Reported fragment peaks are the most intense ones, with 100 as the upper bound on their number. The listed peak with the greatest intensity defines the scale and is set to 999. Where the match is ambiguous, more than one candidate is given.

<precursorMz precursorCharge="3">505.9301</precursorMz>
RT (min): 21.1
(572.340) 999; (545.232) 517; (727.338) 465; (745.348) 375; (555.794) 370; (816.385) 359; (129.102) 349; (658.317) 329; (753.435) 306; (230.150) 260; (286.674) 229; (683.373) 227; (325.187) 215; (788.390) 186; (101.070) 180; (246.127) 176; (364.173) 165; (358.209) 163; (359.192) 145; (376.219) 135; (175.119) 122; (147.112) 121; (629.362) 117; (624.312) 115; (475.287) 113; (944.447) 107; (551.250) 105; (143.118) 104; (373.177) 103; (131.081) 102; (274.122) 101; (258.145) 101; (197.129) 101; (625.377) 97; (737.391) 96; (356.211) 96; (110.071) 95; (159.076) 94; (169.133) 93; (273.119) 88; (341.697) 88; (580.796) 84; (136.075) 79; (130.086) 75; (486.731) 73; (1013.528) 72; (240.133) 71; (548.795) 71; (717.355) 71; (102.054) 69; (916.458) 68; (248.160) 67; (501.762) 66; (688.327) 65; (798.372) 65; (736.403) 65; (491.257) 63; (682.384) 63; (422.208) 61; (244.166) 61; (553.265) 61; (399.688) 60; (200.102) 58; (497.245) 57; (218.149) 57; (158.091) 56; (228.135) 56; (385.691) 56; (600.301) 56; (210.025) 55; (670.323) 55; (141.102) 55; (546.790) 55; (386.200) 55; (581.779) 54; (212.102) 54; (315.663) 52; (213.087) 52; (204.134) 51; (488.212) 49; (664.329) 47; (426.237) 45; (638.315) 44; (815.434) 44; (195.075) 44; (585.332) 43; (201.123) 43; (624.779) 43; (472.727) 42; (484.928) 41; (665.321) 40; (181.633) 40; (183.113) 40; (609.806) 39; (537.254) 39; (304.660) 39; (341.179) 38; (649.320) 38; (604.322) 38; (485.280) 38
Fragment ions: 147.112 is y1; 248.160 is y2; 376.219 is y3; 475.287 is y4; 572.340 is y5; 286.674 is y5 2+; 545.232 is b4; 273.119 is b4 2+; 658.317 is b5; 745.348 is b6; 373.177 is b6 2+; 816.385 is b7; 944.447 is b8; 472.727 is b8 2+; 129.102 is y1-H2O; 130.086 is y1-NH3; 230.150 is y2-H2O; 358.209 is y3-H2O; 359.192 is y3-NH3; 682.384 is y6-H2O; 683.373 is y6-NH3; 341.697 is y6-H2O 2+; 727.338 is b6-H2O; 364.173 is b6-H2O 2+; 798.372 is b7-H2O; 399.688 is b7-H2O 2+; 717.355 is a6; 788.390 is a7; 131.081 is internal SA-CO; 159.076 is internal SA; 169.133 is internal PV-CO; 183.113 is internal LS-H2O; 197.129 is internal PV; 200.102 is internal AQ; 201.123 is internal LS; 228.135 is internal VQ; 325.187 is internal QPV; 426.237 is internal PVQT; 101.070 is immonium Q; 102.054 is immonium E
Peptide: (+57.02)-SREDLSAQPVQTK
ID confidence: 0.35
Could also be: SRE(+57.02)DLSAQPVQTK - 0.20; SRED(+57.02)LSAQPVQTK - 0.10
Measured neutral mass: 1514.768 Da

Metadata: Taxonomy: Mus musculus. The sample: material: keratinocytes; genotype: Cre-inducible TurboID-MAP3K1 transgenic. The proteins underwent trypsin digestion. Acquisition details: instrument Orbitrap Eclipse, fragmentation HCD.